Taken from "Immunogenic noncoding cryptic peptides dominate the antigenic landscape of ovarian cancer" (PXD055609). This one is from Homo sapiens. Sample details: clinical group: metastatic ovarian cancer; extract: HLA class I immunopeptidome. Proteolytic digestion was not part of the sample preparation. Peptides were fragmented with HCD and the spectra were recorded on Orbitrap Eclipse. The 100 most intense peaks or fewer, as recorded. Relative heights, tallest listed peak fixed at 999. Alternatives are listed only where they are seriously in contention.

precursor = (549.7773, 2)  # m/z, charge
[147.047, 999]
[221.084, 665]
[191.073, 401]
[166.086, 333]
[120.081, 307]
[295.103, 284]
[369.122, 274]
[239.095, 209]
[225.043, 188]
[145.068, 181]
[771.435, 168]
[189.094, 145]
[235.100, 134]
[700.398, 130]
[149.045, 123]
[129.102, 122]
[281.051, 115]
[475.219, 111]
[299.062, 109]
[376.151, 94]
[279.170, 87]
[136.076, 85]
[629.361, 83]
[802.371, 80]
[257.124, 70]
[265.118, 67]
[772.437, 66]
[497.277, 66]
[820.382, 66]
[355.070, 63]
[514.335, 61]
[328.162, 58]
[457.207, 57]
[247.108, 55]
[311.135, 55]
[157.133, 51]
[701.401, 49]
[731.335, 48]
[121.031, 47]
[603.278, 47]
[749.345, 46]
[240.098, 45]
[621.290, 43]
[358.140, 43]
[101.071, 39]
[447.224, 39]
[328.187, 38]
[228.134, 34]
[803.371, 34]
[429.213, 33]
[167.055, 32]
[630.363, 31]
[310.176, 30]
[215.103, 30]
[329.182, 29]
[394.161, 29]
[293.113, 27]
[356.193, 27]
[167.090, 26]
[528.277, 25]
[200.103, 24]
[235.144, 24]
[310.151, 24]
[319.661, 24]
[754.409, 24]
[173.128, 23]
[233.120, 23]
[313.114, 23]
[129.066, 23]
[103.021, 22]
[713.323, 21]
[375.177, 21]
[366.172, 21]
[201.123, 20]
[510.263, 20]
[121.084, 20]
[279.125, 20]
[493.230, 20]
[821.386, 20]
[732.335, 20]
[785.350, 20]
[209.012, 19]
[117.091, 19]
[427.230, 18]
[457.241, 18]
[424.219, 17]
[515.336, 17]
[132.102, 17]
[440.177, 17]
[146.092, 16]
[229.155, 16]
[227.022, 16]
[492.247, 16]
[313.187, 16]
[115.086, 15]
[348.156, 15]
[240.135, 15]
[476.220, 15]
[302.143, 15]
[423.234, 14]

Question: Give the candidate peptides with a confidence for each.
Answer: EYTVQQALF
Certainty: 99%

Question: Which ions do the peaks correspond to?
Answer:
166.086: y1
279.170: y2
293.113: b2
394.161: b3
493.230: b4
621.290: b5
749.345: b6
820.382: b7
376.151: b3-H2O
475.219: b4-H2O
603.278: b5-H2O
731.335: b6-H2O
802.371: b7-H2O
265.118: a2
101.071: immonium Q
120.081: immonium F
136.076: immonium Y
121.084: immonium F M+1
167.090: y1 M+1
476.220: b4-H2O M+1
732.335: b6-H2O M+1
803.371: b7-H2O M+1
821.386: b7 M+1

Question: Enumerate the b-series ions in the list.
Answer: b2, b3, b4, b5, b6 and b7.

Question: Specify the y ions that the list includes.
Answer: y1 and y2.

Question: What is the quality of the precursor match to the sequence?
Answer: A theoretical m/z of 549.7769 puts the error at +0.7 ppm.